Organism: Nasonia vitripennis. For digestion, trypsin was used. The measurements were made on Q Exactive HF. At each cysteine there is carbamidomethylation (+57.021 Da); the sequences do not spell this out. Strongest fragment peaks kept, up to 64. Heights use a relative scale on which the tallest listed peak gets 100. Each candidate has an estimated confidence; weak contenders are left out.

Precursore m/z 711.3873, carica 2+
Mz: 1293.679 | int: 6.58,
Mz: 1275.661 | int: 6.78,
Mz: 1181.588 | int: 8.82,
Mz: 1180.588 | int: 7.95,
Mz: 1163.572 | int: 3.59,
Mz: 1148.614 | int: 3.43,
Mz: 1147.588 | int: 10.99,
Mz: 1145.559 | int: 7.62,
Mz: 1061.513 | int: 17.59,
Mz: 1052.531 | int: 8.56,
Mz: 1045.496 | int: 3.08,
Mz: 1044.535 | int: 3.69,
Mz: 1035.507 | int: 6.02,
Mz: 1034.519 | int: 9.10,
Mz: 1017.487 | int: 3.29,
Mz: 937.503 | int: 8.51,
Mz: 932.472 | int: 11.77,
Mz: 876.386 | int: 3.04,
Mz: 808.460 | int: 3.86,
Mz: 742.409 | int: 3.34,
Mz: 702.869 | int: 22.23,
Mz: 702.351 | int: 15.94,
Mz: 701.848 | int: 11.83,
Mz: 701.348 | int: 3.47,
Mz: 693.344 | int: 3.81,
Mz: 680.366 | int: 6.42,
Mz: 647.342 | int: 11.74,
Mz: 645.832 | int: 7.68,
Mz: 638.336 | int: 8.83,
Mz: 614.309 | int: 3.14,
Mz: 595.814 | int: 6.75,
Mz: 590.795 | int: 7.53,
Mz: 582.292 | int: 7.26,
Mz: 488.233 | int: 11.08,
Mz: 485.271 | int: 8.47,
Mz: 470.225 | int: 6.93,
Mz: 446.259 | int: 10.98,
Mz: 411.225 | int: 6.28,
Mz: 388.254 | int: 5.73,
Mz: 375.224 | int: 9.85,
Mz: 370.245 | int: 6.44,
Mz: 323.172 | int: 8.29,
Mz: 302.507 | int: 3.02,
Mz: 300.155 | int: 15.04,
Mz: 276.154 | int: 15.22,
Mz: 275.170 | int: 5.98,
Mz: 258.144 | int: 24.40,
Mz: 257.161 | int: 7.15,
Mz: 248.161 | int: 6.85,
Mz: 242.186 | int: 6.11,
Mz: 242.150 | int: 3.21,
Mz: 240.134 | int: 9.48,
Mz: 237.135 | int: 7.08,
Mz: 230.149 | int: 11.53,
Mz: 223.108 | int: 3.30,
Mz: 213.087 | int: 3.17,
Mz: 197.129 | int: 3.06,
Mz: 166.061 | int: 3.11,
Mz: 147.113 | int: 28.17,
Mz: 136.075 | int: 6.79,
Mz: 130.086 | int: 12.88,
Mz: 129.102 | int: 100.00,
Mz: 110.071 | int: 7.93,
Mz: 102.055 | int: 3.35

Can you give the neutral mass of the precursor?
Computed: 1420.760 Da. Method: (m/z − 1.00728) × 2.

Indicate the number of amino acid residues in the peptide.
Its length is 11 residues.

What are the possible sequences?
1. KLQDEKYELQK: confident, 99%

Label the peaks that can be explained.
102.055 = Imm-E, 129.102 = y1-H2O, 130.086 = y1-NH3, 136.075 = Imm-Y, 147.113 = y1, 242.150 = internal-LQ, 242.186 = b2, 257.161 = y2-H2O, 258.144 = y2-NH3, 275.170 = y2, 370.245 = b3, 388.254 = y3, 485.271 = b4, 582.292 = y9-NH3++, 590.795 = y9++, 614.309 = b5, 638.336 = b10++, 647.342 = y10++, 680.366 = y5, 702.869 = prec-NH3++, 742.409 = b6, 808.460 = y6, 937.503 = y7, 1017.487 = b8-NH3, 1034.519 = b8, 1035.507 = y8-NH3, 1052.531 = y8, 1147.588 = b9, 1163.572 = y9-NH3, 1180.588 = y9, 1181.588 = y9 M+1, 1275.661 = b10, 1293.679 = y10

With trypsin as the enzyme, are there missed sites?
2 (after K1 and K6).

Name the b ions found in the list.
b2, b3, b4, b5, b6, b8, b9 and b10.